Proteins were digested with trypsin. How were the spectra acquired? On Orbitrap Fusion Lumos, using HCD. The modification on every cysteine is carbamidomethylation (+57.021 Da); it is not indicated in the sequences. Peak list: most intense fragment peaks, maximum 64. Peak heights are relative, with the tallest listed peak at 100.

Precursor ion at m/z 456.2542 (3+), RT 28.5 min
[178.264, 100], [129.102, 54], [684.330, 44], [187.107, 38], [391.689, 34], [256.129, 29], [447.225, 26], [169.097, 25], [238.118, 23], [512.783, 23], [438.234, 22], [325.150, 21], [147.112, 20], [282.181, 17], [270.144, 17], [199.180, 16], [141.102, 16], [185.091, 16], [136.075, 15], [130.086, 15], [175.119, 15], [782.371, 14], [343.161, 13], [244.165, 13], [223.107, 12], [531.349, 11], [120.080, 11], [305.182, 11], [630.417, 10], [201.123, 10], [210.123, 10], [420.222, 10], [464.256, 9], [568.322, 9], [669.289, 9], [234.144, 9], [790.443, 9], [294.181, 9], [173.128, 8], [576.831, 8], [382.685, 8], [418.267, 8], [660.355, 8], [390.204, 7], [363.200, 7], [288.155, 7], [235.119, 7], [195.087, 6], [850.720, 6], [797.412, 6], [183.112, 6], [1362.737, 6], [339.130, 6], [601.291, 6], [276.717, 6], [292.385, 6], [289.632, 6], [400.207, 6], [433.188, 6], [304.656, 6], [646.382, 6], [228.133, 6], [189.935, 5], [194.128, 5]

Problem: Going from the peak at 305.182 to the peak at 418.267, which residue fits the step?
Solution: A residue mass of 113.084, that of leucine or isoleucine (L/I), matches the observed gap of 113.085.

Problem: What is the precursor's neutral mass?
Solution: Computed: 1365.741 Da. Method: (m/z − 1.00728) × 3.

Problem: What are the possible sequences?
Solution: DVKPHCVLLASK (confidence 0.99)

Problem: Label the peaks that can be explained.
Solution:
129.102	y1-18
187.107	a2
512.783	y9^2+
147.112	y1
130.086	y1-17
531.349	y5
305.182	y3
630.417	y6
201.123	y4-17^2+
464.256	y8^2+
568.322	y10-17^2+
234.144	y2
790.443	y7
576.831	y10^2+
418.267	y4
288.155	y3-17

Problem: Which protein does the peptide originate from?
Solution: Peripheral plasma membrane protein CASK (CASK, A0A2I3LFE5, Papio anubis), residues 148 to 159.

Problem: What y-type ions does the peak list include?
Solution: y1, y2, y3, y4, y5, y6, y7, y8, y9 and y10.